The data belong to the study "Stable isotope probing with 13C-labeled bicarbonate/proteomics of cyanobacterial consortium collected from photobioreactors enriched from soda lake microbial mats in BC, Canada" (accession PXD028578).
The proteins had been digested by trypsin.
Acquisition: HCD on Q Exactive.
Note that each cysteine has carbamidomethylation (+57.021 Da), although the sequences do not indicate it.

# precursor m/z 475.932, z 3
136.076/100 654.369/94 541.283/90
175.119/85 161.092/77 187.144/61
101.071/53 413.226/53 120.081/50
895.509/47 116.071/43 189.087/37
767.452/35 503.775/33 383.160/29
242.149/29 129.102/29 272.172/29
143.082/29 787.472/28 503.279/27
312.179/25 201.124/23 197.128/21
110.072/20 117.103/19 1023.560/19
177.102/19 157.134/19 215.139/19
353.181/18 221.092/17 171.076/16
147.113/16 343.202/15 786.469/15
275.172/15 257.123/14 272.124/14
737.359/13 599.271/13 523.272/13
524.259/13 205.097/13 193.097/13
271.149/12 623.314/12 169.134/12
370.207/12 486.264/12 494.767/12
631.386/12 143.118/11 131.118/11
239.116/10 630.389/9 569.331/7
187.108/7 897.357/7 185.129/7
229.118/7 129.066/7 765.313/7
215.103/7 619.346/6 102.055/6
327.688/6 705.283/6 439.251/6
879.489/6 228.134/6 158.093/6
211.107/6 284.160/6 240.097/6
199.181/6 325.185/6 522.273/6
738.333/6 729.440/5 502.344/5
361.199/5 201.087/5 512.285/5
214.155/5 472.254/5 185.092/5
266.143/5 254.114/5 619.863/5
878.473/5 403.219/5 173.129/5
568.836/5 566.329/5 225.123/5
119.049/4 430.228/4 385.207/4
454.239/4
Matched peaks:
Q immonium: 101.071
H immonium: 110.072
y_1-NH3: 158.093
a_2: 161.092
b_2-H2O: 171.076
y_1: 175.119
int. TL-CO: 187.144
b_2: 189.087
int. TL-H2O: 197.128
int. LQ-CO: 214.155
int. TL: 215.139
int. TH: 239.116
int. LQ: 242.149
int. QQ: 257.123
y_4 2+: 271.149
b_3-H2O: 272.124
y_2: 312.179
y_5 2+: 327.688
int. LQQ: 370.207
b_4-H2O: 385.207
b_4: 403.219
y_3: 413.226
int. STLQ: 430.228
y_7-H2O 2+: 439.251
y_8-H2O 2+: 503.279
y_8-NH3 2+: 503.775
y_8 2+: 512.285
y_4-H2O: 523.272
y_4-NH3: 524.259
y_4: 541.283
y_9 2+: 568.836
y_5: 654.369
y_6: 767.452
y_7: 895.509
y_8: 1023.560
Sequence: TSTLQQLLQTHR (near certain)
Modified residues: none | Molecular formula: C60H104N20O20 | Share of listed intensity explained: 53% | Backbone bonds with an ion: 10 of 11 | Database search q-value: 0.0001 | Precursor neutral mass: 1424.774 Da | Residues whose order the peaks leave open: T1-S2